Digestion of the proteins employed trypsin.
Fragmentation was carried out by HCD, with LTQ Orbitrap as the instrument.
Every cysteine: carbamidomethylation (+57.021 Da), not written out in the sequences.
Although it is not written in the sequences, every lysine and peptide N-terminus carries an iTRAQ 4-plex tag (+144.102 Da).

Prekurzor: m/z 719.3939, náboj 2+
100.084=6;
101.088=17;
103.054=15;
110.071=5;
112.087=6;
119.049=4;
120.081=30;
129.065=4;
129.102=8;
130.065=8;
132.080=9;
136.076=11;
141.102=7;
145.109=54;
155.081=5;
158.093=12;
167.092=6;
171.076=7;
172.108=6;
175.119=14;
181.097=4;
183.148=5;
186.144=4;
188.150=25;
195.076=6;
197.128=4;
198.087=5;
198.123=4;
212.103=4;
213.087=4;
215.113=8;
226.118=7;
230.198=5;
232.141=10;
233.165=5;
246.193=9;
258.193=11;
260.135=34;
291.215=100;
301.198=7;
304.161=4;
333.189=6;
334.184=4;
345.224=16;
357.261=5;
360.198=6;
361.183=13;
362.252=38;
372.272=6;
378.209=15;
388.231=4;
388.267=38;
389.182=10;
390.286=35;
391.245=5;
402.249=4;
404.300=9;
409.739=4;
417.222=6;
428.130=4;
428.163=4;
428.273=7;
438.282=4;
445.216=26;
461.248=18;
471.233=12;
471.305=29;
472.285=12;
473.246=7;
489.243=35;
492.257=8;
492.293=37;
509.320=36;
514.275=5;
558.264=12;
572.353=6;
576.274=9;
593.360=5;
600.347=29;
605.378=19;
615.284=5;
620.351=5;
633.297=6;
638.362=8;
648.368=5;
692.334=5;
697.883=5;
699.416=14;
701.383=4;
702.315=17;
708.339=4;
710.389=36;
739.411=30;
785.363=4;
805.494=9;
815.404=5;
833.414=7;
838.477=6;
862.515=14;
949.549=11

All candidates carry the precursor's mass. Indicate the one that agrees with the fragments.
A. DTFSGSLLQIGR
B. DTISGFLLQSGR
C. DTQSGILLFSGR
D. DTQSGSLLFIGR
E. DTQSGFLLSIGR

Pick D, DTQSGSLLFIGR. Totals of matched b and y ions: 5 for A, 4 for B, 10 for C, 14 for D and 11 for E.

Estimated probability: 0.99
Explained peaks: y1 (175.12), y2 (232.14), y3 (345.22), y4 (492.29), y5 (605.38), y7 (805.49), y8 (862.52), y9 (949.55), b1 (260.14), b2 (361.18), b3 (489.24), b4 (576.27), b5 (633.30), b7 (833.41), y1-NH3 (158.09), y2-NH3 (215.11), b3-H2O (471.23), b4-H2O (558.26), b5-H2O (615.28), b6-H2O (702.32), b7-H2O (815.40), a2 (333.19), a3 (461.25), precursor-H2O^2 (710.39), imm. R-NH3 (112.09), imm. F (120.08), cleaved tag (145.11)